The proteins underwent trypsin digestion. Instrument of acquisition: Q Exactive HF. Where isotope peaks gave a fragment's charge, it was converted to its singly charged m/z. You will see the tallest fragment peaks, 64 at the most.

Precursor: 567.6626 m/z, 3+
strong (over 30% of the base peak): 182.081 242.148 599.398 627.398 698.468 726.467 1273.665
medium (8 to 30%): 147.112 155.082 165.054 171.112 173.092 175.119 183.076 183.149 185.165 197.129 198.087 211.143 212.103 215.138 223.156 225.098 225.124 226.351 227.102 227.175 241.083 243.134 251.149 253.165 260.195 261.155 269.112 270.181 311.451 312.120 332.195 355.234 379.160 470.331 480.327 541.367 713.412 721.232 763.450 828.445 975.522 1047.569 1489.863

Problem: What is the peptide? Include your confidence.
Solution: IRPIFVFDGDAPLLK
Posterior probability: 99%

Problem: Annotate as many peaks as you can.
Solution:
y(1) 147.112
b(3)-H2O(2+) 175.119
b(2)-NH3 253.165
y(2) 260.195
y(4) 470.331
b(4) 480.327
y(5) 541.367
a(5) 599.398
b(5) 627.398
a(6) 698.468
y(7) 713.412
b(6) 726.467
y(8) 828.445
y(9) 975.522

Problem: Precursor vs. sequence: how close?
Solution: Against the calculated m/z of 567.6627, the error is -0.1 ppm.

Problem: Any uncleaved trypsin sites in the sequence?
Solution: It has none.

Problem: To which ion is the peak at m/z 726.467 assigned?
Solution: m/z 726.467 is identified as b(6), representing the first 6 residues (IRPIFV), charge 1+.